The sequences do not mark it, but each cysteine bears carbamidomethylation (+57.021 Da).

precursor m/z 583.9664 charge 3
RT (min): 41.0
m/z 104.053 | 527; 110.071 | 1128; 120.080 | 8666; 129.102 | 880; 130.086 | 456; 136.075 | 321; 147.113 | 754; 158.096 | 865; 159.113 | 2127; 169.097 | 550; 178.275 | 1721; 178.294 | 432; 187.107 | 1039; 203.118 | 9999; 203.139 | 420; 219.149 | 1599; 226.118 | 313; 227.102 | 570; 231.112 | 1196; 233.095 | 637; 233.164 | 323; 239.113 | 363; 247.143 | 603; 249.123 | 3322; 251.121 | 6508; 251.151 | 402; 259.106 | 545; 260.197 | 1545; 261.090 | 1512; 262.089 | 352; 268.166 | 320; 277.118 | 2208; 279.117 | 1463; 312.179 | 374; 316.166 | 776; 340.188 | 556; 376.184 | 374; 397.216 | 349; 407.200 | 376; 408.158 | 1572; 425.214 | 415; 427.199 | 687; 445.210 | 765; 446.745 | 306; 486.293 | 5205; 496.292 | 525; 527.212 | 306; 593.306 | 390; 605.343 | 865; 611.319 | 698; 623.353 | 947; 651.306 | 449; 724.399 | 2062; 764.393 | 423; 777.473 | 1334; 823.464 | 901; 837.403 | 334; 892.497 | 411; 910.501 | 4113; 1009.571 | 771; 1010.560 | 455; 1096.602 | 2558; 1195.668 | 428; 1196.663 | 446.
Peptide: FMEFVSVSVTHPELK 99%
Modifications: none
Calculated mass: 1748.8807 Da
Explained intensity: 71%
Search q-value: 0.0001
Taxon: Homo sapiens
What each peak is: y1 (147.113) | y2 (260.197) | y4 (486.293) | y5 (623.353) | y5^2 (312.179) | y6 (724.399) | y7 (823.464) | y8 (910.501) | y9 (1009.571) | y10 (1096.602) | y11 (1195.668) | b2 (279.117) | b3 (408.158) | y1-H2O (129.102) | y1-NH3 (130.086) | y5-H2O (605.343) | y8-H2O (892.497) | y8-H2O^2 (446.745) | a2 (251.121) | internal VS-CO (159.113) | internal VS-H2O (169.097) | internal VS (187.107) | internal FV-CO (219.149) | internal PE (227.102) | internal ME-CO (233.095) | internal TH (239.113) | internal FV (247.143) | internal EF-CO (249.123) | internal EF-H2O (259.106) | internal ME (261.090) | internal EF (277.118) | internal PEL (340.188) | internal EFV (376.184) | internal SVTH (425.214) | imm. M (104.053) | imm. H (110.071) | imm. F (120.080) | y11 13C (1196.663)

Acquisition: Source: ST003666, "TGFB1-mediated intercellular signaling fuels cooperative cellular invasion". In terms of species, the sample is from Homo sapiens. The study asks how leader and follower cell subpopulations, isolated from a collectively invading cancer cell population by image-guided selection (SaGA), communicate during cooperative invasion. Conditioned media from the two subpopulations were compared by label-free proteomics to define differences in their secreted proteins. The sample: material: conditioned medium; strain: leader subpopulation. The proteins had been digested by trypsin. For these measurements the instrument was Thermo Orbitrap Fusion Lumos Tribrid and fragmentation was done by HCD.